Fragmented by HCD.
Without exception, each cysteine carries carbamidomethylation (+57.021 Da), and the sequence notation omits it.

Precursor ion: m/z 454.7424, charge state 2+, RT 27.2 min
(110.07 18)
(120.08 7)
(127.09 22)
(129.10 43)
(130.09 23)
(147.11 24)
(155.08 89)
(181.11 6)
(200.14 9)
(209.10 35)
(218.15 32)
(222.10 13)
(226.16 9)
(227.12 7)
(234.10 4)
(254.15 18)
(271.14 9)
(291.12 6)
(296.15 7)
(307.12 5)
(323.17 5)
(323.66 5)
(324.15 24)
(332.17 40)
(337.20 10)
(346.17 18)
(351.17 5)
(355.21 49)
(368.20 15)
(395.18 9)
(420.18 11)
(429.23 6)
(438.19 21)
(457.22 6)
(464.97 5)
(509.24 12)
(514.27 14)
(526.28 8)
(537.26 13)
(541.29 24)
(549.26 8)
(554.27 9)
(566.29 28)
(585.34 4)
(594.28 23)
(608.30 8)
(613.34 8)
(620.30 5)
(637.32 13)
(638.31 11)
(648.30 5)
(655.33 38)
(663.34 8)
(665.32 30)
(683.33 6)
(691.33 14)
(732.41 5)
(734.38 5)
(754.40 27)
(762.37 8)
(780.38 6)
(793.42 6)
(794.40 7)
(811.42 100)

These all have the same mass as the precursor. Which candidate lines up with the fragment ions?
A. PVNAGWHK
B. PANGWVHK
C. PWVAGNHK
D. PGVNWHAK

D - PGVNWHAK. Matched b and y ions: 3 for A, 3 for B, 4 for C and 14 for D.

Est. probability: 0.99
Peak labels: 811.42 (y7) | 155.08 (b2) | 355.21 (y3) | 129.10 (y1-H2O) | 655.33 (y5) | 209.10 (HA internal) | 218.15 (y2) | 754.40 (y6) | 324.15 (WH internal) | 541.29 (y4) | 147.11 (y1) | 130.09 (y1-NH3) | 127.09 (a2) | 438.19 (NWH internal) | 346.17 (b6^2+) | 110.07 (H immonium) | 254.15 (b3) | 368.20 (b4) | 691.33 (b6) | 537.26 (VNWH internal) | 638.31 (y5-NH3) | 337.20 (y3-H2O) | 200.14 (y2-H2O) | 271.14 (GVN internal) | 395.18 (WHA internal) | 554.27 (b5) | 226.16 (a3) | 663.34 (a6) | 526.28 (a5) | 762.37 (b7) | 794.40 (y7-NH3) | 296.15 (WH-CO internal) | 457.22 (GVNW internal) | 181.11 (HA-CO internal) | 351.17 (b4-NH3)